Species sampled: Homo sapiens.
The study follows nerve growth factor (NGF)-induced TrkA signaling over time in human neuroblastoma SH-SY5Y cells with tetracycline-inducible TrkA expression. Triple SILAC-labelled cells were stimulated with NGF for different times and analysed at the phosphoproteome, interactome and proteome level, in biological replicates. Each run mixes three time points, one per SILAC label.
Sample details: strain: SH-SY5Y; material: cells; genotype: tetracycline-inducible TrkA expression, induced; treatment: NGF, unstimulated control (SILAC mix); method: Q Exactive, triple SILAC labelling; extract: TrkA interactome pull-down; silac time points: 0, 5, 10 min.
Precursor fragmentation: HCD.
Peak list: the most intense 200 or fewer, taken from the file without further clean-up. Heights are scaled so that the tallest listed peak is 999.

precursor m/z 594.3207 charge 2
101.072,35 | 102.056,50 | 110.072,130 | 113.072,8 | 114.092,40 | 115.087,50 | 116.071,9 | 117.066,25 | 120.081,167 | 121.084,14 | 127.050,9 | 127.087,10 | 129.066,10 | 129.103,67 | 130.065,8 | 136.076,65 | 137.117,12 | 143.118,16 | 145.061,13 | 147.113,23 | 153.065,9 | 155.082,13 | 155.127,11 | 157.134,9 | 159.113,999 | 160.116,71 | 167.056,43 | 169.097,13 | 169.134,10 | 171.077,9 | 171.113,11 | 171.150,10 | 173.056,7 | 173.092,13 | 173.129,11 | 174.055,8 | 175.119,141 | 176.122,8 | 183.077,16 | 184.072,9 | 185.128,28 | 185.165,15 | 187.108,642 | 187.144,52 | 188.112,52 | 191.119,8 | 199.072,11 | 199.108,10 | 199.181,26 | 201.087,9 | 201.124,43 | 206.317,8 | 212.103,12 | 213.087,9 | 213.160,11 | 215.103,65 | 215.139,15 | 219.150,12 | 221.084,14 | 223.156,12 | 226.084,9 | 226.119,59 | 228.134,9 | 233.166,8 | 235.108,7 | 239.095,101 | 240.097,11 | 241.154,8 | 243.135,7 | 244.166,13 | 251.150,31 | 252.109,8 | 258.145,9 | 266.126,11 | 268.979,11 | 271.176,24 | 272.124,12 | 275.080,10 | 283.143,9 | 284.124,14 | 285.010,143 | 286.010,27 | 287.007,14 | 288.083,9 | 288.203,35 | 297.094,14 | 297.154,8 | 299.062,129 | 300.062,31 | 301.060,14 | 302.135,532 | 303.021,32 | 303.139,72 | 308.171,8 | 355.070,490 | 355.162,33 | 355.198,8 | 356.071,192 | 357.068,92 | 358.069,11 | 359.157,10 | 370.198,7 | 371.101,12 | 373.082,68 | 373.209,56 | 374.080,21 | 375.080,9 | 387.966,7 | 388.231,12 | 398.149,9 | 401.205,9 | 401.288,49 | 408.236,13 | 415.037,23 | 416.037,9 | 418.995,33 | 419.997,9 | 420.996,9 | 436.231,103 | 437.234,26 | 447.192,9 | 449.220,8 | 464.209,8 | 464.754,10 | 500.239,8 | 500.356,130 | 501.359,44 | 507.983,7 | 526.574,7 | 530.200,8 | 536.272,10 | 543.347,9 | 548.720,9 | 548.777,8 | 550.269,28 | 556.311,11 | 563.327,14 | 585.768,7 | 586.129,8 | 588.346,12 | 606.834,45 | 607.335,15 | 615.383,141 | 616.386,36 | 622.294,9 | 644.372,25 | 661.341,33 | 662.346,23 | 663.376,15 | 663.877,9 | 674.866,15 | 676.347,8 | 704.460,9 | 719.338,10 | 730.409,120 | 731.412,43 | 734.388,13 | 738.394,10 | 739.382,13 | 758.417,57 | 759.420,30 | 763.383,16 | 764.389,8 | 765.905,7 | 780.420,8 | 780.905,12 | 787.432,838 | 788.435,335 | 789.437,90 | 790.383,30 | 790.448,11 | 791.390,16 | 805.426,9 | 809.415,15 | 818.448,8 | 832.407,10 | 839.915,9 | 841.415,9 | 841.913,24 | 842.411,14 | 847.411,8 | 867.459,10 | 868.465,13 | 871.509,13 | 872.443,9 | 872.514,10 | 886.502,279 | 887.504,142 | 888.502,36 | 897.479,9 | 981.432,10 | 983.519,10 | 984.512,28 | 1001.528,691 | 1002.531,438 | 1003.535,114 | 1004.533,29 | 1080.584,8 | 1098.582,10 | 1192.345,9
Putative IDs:
1) SVDVGDDVLLR - 0.99
Precursor error: +6.3 ppm | Explained intensity: 61% | Bonds covered: 9 of 10 | Protein match: High affinity nerve growth factor receptor (NTRK1, P04629) | Organism: Homo sapiens | Precursor neutral mass: 1186.627 Da
Assignments:
int(GD-CO)	145.061
a2	159.113
a2 13C	160.116
b2-H2O	169.097
int(GD)	173.056
y1	175.119
y1 13C	176.122
int(VL-CO)	185.165
b2	187.108
b2 13C	188.112
int(VL)	213.160
int(VD)	215.103
y2-NH3	271.176
int(DVG)	272.124
b3-H2O	284.124
int(GDD)	288.083
y2	288.203
b3	302.135
b3 13C	303.139
a4	373.209
b4	401.205
y3	401.288
y4	500.356
y4 13C	501.359
y5	615.383
y5 13C	616.386
y6	730.409
y6 13C	731.412
y7	787.432
y7 13C	788.435
y7 13C2	789.437
y8	886.502
y8 13C	887.504
y8 13C2	888.502
y9-H2O	983.519
y9	1001.528
y9 13C	1002.531
y9 13C2	1003.535
y9 13C3	1004.533